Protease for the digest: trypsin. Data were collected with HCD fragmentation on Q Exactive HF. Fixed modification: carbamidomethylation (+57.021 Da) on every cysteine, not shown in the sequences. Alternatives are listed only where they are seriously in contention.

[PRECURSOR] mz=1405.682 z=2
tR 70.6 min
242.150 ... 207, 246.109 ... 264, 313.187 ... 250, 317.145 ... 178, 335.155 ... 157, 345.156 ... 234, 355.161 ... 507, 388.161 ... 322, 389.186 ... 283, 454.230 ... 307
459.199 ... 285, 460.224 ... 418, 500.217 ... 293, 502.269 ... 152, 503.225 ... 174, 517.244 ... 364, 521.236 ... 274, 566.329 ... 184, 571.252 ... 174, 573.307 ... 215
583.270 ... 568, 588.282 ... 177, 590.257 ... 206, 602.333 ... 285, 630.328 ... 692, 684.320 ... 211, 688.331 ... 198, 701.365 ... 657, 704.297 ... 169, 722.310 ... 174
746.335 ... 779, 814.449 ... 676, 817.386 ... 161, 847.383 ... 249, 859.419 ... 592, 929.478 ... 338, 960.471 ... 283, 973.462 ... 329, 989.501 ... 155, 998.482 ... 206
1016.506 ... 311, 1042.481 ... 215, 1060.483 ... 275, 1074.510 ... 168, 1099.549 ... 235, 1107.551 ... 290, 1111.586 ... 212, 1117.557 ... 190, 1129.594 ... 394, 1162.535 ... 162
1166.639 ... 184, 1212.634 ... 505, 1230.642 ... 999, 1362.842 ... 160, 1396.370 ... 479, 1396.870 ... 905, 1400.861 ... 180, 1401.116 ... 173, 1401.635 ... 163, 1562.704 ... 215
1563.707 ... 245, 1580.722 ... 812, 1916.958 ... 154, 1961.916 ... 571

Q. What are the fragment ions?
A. 335.16 y4; 521.24 y5 +W; 722.31 y7 +NS; 1580.72 y14; 242.15 b2 +LQ; 313.19 b3 +A; 460.22 b4 +M[+15.9949]; 517.24 b5 +G; 630.33 b6 +I; 701.37 b7 +A; 814.45 b8 +I; 929.48 b9 +D; 1016.51 b10 +S; 1129.59 b11 +L; 1230.64 b12 +T; 246.11 y3-H2O; 317.15 y4-H2O; 503.23 y5-H2O; 590.26 y6-H2O; 704.30 y7-H2O; 817.39 y8-H2O; 1562.70 y14-H2O; 1563.71 y14-NH3; 500.22 b5-NH3; 566.33 b6-CH4SO; 1111.59 b11-H2O; 1166.64 b12-CH4SO; 1212.63 b12-H2O; 602.33 a6; 345.16 int. SWA; 355.16 int. PEQ; 388.16 int. NSW; 389.19 int. AM[+15.9949]GI; 454.23 int. PEQV; 459.20 int. NSWA; 583.27 int. PEQVE; 746.34 int. PEQVEY

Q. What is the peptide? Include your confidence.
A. LQAM[+15.9949]GIAIDSLTPEQVEYINSWASGT (prob. 0.99)